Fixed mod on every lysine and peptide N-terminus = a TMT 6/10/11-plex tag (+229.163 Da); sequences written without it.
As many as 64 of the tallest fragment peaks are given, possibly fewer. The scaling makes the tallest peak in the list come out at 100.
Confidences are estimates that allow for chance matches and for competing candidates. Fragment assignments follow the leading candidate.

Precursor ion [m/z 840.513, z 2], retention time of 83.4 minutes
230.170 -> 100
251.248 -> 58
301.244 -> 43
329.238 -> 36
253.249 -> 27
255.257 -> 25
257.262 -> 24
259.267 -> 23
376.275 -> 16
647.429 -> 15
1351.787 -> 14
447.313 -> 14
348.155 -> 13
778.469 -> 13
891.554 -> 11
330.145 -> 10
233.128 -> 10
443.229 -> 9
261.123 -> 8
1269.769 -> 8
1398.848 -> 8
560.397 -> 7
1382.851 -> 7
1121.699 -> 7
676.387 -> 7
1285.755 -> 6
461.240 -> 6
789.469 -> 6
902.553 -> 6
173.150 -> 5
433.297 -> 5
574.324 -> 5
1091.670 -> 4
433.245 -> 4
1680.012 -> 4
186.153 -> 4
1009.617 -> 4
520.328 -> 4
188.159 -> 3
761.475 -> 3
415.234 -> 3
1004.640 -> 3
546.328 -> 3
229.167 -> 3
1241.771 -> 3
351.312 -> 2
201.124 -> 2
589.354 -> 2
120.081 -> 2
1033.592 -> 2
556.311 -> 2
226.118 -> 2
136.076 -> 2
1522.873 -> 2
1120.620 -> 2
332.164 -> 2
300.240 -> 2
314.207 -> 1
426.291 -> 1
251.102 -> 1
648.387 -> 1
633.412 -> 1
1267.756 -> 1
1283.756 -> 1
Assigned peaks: immonium Y 136.076, intact tag 230.170, a1 301.244, int SIL 314.207, b1 329.238, int PYS-H2O 330.145, int LMS 332.164, int PYS 348.155, y1 376.275, b2 426.291, y2 447.313, int PYSI 461.240, y3 560.397, int PYSIL 574.324, b3 589.354, y4 647.429, a4 648.387, b4 676.387, a5 761.475, y5 778.469, b5 789.469, y6 891.554, b6 902.553, y7 1004.640, b7 1033.592, y8 1091.670, b8 1120.620, y10 1351.787, p 1680.012
Best match: VPYSILMSLAK
Confidence in the match: 0.99
Also possible: none found
Mods: only the fixed ones; Elemental formula: C73[13C]8H136N14[15N]2O19S; Monoisotopic mass: 1679.0097 Da; Matched intensity: 55%; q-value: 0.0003; Taxon: Pisum sativum; Order not shown by the fragments: none

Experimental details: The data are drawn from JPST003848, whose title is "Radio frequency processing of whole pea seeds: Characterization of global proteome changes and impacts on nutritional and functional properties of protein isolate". Taxonomy: Lathyrus oleraceus subsp. oleraceus. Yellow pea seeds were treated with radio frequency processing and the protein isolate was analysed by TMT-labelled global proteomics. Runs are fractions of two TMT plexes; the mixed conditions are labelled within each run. Sample conditions: material: seed protein isolate. Digestion protease: trypsin. Mass spectrometer: Q Exactive.